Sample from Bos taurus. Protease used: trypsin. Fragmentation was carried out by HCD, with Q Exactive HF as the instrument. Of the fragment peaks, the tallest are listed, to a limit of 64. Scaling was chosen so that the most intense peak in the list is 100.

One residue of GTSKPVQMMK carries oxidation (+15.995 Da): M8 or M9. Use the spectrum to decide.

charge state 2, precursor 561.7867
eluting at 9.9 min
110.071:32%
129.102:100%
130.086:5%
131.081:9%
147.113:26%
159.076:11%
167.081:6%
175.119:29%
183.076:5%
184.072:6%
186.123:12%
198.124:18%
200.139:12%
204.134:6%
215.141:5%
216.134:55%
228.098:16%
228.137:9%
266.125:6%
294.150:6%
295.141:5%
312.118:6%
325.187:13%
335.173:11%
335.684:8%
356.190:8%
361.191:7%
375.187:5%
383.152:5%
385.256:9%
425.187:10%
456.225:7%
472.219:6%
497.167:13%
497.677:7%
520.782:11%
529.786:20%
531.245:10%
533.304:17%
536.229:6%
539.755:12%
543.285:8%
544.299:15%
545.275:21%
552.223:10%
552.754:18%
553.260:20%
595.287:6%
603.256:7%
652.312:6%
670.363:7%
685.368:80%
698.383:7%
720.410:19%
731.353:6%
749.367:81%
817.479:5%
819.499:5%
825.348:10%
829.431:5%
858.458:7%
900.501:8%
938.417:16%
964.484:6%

The answer is M9, corresponding to GTSKPVQMM(+15.99)K. Take y_2 at 294.150 and b_8 at 829.431: this evidence fits M9 and not M8.

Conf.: highly likely, 95%
Identified fragments: 129.102 y_1-H2O, 130.086 y_1-NH3, 131.081 a_2, 147.113 y_1, 159.076 b_2, 228.098 b_3-H2O, 294.150 y_2, 325.187 int. PVQ, 356.190 b_4-H2O, 361.191 y_3-CH4SO, 375.187 y_6^2, 425.187 y_3, 456.225 int. PVQM, 529.786 p-CH4SO^2, 536.229 y_4-NH3, 652.312 y_5, 685.368 y_6-CH4SO, 698.383 b_7, 749.367 y_6, 829.431 b_8, 900.501 y_8-CH4SO, 964.484 y_8